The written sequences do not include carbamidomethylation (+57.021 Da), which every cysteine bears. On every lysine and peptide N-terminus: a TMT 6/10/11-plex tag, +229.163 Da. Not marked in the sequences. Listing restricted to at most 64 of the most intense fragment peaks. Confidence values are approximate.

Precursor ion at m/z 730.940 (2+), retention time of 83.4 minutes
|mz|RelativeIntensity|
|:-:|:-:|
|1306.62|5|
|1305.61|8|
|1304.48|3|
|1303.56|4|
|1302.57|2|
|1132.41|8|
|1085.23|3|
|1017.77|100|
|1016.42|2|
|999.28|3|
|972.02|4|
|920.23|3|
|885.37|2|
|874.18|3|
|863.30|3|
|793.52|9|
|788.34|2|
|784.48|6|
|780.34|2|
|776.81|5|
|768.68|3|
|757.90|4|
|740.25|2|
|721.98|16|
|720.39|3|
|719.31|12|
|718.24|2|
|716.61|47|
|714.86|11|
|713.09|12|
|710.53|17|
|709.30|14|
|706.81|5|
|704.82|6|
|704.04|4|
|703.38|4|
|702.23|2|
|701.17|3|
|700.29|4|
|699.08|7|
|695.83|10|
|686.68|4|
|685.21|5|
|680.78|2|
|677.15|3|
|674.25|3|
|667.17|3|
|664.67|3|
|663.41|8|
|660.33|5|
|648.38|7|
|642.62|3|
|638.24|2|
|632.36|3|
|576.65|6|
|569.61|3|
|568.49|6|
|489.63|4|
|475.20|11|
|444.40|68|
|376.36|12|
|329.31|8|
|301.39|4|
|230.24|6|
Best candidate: VDPGSISSLK 0.99
Modifications: only the fixed ones
Molecular formula: C59[13C]8H115N13[15N]2O20
Theoretical neutral mass: 1459.8652 Da
Backbone bonds with an ion: 6 of 9
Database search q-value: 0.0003
Measured neutral mass: 1459.865 Da
Residues the ladder does not order: P3-I6
Fragment ions: y1+ +K at 376.36, y2+ +L at 489.63, y3+ +S at 576.65, y4+ +S at 663.41, y8+ at 1017.77, b1+ +V at 329.31, b2+ +D at 444.40, a1+ at 301.39, p-H2O++ at 721.98

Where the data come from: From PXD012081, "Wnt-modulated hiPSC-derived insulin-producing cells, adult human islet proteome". Sample organism: Homo sapiens. The sample: run type: fraction series; material: hiPSC-derived pancreatic endocrine cells and adult pancreatic islets (mixed in TMT pool); extract: basic pH reversed-phase peptide fraction. Digestion of the proteins employed trypsin. Fragmentation was carried out by CID, with Orbitrap Fusion as the instrument. The fragment scans are low resolution (about ±0.5 m/z).